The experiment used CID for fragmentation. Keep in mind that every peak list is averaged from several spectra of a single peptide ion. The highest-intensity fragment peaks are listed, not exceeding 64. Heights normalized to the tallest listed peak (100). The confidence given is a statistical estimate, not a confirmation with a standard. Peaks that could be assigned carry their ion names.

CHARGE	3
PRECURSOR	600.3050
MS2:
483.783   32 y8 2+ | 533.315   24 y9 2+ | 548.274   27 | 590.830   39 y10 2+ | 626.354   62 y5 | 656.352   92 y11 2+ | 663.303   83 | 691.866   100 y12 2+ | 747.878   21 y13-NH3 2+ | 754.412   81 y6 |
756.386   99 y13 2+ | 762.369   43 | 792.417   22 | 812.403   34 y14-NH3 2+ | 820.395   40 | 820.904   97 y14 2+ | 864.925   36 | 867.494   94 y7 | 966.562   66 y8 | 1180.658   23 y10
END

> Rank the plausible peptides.
ASEEAMDVVIQHLQTK (confidence 99%)

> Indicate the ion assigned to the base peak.
The peak at m/z 691.866 is the ion y12 2+, which here means the last 12 residues (AMDVVIQHLQTK), charge 2+.

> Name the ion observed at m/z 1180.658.
At m/z 1180.658: y10, corresponding to the last 10 residues (DVVIQHLQTK), charge 1+.

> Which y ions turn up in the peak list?
y5, y6, y7, y8, y9, y10, y11, y12, y13 and y14.